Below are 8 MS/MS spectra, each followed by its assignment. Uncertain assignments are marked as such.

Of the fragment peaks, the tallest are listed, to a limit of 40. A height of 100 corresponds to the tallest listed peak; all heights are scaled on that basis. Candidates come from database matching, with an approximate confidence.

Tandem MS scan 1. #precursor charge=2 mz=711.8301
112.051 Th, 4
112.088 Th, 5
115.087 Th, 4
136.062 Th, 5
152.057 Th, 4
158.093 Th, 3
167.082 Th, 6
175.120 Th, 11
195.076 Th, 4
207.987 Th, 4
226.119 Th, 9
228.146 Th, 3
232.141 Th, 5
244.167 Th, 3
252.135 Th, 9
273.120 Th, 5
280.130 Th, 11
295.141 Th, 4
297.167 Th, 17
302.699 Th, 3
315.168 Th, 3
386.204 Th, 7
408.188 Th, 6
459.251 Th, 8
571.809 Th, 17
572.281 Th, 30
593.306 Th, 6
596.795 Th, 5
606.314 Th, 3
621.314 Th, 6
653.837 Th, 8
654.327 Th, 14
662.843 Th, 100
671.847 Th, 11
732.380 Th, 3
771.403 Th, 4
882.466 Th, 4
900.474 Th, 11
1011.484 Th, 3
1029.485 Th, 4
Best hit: [Acetyl]-AS[Phospho]PQPARPSFSR
Assignment confidence: 0.99
Other possibilities: n/a
Explained peaks: imm R-NH3 112.088, y1-NH3 158.093, y1 175.120, int. PQ 226.119, int. AR 228.146, b3-H3PO4 280.130, b4-H3PO4 408.188, y8^2+ 459.251, y10^2+ 571.809, y5 593.306, y11-H3PO4^2+ 606.314, p-H3PO4^2+ 662.843, b7-H3PO4 732.380, y8-NH3 900.474

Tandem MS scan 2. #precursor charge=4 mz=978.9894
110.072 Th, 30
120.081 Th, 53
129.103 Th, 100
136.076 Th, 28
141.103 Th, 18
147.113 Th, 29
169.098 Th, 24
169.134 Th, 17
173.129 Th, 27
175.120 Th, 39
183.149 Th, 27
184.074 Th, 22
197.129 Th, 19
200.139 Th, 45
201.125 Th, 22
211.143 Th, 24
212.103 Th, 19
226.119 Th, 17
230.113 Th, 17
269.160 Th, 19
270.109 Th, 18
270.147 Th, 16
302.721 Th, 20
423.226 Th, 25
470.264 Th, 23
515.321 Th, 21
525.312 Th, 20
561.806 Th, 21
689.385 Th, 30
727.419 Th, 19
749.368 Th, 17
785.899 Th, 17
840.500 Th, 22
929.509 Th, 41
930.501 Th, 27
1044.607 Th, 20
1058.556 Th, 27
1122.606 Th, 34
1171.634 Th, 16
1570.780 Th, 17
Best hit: IPVPSIYSSNLPPIDGISS[Phospho]PVEPSSMDNVLTRPPEK
Assignment confidence: 0.45
Other possibilities: IPVPSIYSSNLPPIDGIS[Phospho]SPVEPSSMDNVLTRPPEK - 0.15
Too few site-determining ions to place the modification firmly.
Explained peaks (top candidate): y1-H2O 129.103, imm Y 136.076, y1 147.113, a2 183.149, b2 211.143, int. PPID 423.226, y4 470.264, y6 727.419, y14^2+ 785.899, y7 840.500, b10 1058.556, b11 1171.634, y14 1570.780

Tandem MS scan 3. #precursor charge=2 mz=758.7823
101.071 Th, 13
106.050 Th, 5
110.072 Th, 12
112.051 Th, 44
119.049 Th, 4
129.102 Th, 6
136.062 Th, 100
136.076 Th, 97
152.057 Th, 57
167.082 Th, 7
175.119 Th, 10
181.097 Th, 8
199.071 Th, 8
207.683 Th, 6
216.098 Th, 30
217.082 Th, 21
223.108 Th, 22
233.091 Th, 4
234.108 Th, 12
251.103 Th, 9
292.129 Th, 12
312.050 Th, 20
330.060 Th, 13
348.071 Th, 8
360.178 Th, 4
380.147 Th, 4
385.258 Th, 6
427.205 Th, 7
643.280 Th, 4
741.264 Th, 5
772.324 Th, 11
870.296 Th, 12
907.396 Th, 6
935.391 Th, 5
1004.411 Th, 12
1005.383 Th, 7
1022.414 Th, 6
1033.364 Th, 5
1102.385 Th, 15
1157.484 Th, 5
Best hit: SRNS[Phospho]SEEYSYQS
Assignment confidence: 0.55
Other possibilities: SRNSS[Phospho]EEYSYQS - 0.20; S[Phospho]RNSSEEYSYQS - 0.20
Too few site-determining ions to place the modification firmly.
Explained peaks (top candidate): imm Q 101.071, y1 106.050, imm Y 136.076, y2-H2O 216.098, y2-NH3 217.082, y2 234.108, y3-NH3 380.147, b4-H3PO4 427.205, b6-H3PO4 643.280, b6 741.264, b7-H3PO4 772.324, b7 870.296, b8-H3PO4 935.391, b9-H3PO4 1022.414, b8 1033.364, b9-H2O 1102.385

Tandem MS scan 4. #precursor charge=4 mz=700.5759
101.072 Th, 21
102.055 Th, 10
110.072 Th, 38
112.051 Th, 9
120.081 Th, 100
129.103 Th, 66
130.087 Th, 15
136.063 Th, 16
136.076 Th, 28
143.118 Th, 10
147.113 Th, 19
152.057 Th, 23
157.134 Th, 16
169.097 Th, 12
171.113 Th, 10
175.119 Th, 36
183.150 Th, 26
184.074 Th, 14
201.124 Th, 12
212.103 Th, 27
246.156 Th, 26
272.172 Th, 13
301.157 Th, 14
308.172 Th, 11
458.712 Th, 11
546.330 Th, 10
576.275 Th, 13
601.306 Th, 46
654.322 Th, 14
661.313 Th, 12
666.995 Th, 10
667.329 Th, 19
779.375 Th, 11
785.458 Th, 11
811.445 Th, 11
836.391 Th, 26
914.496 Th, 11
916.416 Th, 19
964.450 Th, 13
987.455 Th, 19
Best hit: GHSKSMSTSS[Phospho]IPNISQLGAPYGASDAR
Assignment confidence: 0.10
Other possibilities: GHSKS[Phospho]MSTSSIPNISQLGAPYGASDAR - 0.10; GHSKSMSTSSIPNIS[Phospho]QLGAPYGASDAR - 0.10; GHSKSMS[Phospho]TSSIPNISQLGAPYGASDAR - 0.10
Too few site-determining ions to place the modification firmly.
Explained peaks (top candidate): imm Q 101.072, imm H 110.072, imm Y 136.076, y1 175.119, y2 246.156, y6 576.275, y8 836.391, y10 964.450

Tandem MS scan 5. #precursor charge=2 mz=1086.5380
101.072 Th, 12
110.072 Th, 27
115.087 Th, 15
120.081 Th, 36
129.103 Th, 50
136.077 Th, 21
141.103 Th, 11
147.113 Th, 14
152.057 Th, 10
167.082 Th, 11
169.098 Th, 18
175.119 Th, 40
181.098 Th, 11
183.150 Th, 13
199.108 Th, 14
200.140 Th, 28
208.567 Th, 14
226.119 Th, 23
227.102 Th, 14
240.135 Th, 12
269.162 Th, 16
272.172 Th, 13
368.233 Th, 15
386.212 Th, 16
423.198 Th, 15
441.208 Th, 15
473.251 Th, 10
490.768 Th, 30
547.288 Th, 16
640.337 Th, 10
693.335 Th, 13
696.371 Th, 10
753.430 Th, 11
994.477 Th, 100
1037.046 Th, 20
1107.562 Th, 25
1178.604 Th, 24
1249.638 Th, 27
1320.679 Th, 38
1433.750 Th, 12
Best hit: KAS[Phospho]VGGSAIAAALPGFGYSPNR isolated at M+1
Assignment confidence: 0.90
Other possibilities: n/a
Explained peaks: imm F 120.081, imm Y 136.077, y1 175.119, b2 200.140, b3-H3PO4 269.162, b4-H3PO4 368.233, y3 386.212, y4 473.251, b8-H3PO4 640.337, y6 693.335, b9-H3PO4 753.430, y9 994.477, p-H3PO4^2+ 1037.046, y10 1107.562, y11 1178.604, y12 1249.638, y13 1320.679, y14 1433.750

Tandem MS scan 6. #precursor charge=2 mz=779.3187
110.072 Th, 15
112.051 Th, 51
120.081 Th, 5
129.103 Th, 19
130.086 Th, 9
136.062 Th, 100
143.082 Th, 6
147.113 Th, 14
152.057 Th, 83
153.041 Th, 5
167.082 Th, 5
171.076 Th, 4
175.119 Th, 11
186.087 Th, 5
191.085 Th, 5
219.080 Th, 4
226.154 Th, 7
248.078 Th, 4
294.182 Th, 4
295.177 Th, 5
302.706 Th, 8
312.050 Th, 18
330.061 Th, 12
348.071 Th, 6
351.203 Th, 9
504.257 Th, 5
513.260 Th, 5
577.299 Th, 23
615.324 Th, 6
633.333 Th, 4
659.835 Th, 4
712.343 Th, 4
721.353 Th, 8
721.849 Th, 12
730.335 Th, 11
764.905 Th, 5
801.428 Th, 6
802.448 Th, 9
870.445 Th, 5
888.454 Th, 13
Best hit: SMSEHSS[Phospho]VSGGGLSR
Assignment confidence: 0.50
Other possibilities: SMSEHS[Phospho]SVSGGGLSR - 0.15; SMSEHSSVS[Phospho]GGGLSR - 0.15; SMSEHSSVSGGGLS[Phospho]R - 0.05
Too few site-determining ions to place the modification firmly.
Explained peaks (top candidate): imm H 110.072, y1 175.119, a2 191.085, b2 219.080, y11-H3PO4^2+ 513.260, y7-H2O 615.324, y7 633.333, p-H3PO4^2+ 730.335, y9-H3PO4 801.428, y10-H3PO4 888.454

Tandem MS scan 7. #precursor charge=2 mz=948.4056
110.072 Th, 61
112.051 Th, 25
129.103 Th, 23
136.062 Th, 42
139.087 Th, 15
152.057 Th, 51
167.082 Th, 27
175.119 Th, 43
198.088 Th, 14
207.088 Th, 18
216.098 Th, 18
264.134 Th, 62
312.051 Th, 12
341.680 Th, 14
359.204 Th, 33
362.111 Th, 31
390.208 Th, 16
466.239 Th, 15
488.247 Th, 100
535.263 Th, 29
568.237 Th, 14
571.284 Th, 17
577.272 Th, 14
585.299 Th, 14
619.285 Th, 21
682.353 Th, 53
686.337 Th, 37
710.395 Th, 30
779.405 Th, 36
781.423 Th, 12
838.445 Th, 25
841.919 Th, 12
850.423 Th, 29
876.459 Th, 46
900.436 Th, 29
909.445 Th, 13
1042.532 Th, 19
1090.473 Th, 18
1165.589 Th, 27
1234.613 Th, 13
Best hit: NTLHS[Phospho]PTEGPLT[Phospho]PSER
Assignment confidence: 0.90
Other possibilities: n/a
Explained peaks: imm H 110.072, y1 175.119, b2-H2O 198.088, b2 216.098, b4 466.239, y4 488.247, b5-H3PO4 535.263, y5-H3PO4 571.284, y7-H3PO4 781.423, y8-H3PO4 838.445, y11-H3PO4 1165.589

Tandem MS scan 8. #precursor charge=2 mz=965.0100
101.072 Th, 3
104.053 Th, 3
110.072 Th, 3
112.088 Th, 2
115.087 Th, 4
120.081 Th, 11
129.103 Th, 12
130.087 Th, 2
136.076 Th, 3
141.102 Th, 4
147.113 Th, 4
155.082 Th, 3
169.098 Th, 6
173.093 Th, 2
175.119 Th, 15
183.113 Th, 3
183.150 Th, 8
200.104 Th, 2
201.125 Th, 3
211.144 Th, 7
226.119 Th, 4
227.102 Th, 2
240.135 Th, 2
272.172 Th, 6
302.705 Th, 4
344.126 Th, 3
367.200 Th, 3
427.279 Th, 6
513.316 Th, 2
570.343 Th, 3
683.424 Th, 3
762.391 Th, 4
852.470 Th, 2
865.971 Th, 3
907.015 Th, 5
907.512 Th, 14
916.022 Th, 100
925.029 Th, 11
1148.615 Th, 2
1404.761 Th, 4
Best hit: KAARPAQENIS[Phospho]LGPQIR
Assignment confidence: 0.90
Other possibilities: n/a
Explained peaks: imm Q 101.072, imm R-NH3 112.088, int. PA-CO 141.102, int. GP 155.082, int. PA 169.098, y1 175.119, b2-NH3 183.113, int. AQ 200.104, int. PQ 226.119, b4 427.279, y4 513.316, y5 570.343, y6 683.424, b8 852.470, p-H3PO4^2+ 916.022, b11-H3PO4 1148.615, y13-H3PO4 1404.761

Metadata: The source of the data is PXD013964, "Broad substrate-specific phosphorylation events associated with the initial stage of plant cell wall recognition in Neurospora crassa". The sample was taken from Neurospora crassa. The digesting enzyme was trypsin. Data were collected on Q Exactive.